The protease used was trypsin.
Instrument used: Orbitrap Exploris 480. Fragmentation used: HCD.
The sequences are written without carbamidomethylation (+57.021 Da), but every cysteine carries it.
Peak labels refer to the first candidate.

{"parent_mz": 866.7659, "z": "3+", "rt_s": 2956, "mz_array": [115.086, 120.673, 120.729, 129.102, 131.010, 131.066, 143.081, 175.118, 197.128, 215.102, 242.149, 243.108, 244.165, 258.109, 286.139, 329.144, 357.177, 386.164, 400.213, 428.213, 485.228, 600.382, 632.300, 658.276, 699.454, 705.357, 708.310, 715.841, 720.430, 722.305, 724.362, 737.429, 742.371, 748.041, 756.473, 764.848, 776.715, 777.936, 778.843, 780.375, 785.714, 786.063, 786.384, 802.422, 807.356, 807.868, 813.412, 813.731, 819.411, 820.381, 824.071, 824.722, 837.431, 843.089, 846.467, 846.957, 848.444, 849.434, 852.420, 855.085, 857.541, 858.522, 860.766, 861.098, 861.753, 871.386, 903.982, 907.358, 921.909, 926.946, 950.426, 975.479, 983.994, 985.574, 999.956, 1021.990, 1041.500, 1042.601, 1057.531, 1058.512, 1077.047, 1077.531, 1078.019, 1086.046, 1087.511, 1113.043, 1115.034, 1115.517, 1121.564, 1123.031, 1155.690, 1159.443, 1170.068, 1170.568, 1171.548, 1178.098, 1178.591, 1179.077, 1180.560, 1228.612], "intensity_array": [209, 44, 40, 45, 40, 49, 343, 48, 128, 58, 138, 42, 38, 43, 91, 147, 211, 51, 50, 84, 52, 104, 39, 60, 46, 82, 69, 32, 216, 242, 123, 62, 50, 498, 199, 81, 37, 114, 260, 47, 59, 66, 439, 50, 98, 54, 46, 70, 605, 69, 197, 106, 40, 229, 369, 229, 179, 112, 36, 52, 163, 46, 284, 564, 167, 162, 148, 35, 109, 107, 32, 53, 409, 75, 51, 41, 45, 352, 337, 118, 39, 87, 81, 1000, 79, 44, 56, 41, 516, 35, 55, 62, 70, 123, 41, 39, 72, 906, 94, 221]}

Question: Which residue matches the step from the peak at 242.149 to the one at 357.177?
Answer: The match is aspartate (D): gap 115.028, residue mass 115.027.

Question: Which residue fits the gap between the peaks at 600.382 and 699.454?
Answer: Peak-to-peak difference 99.072; matches valine (V), residue mass 99.068.

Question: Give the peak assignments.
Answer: [(115.086, "a2"), (129.102, "y1-18"), (143.081, "b2"), (215.102, "internal VD"), (242.149, "b3"), (244.165, "y2"), (286.139, "internal AVD"), (357.177, "b4"), (428.213, "b5"), (485.228, "b6"), (600.382, "y5"), (632.300, "b7"), (658.276, "b12^2+"), (699.454, "y6"), (720.430, "y13^2+"), (722.305, "b13^2+"), (756.473, "y7"), (777.936, "y14^2+"), (778.843, "b14^2+"), (786.384, "y21^3+"), (807.356, "b15^2+"), (819.411, "y22^3+"), (843.089, "y23^3+"), (846.467, "y15^2+"), (860.766, "p-18^3+"), (861.098, "p-17^3+"), (871.386, "b16^2+"), (903.982, "y16^2+"), (907.358, "b9"), (921.909, "b17^2+"), (950.426, "b18^2+"), (975.479, "y17-17^2+"), (983.994, "y17^2+"), (985.574, "y9"), (999.956, "b19^2+"), (1042.601, "y10"), (1057.531, "y18^2+"), (1077.047, "y19-18^2+"), (1077.531, "y19-17^2+"), (1086.046, "y19^2+"), (1113.043, "y20-17^2+"), (1121.564, "y20^2+"), (1155.690, "y11"), (1159.443, "b11"), (1170.068, "y21-18^2+"), (1170.568, "y21-17^2+"), (1179.077, "y21^2+"), (1228.612, "y22^2+")]

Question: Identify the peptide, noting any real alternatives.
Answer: AAVDAGFCDHDRQIGQTGVTVRPK - 0.99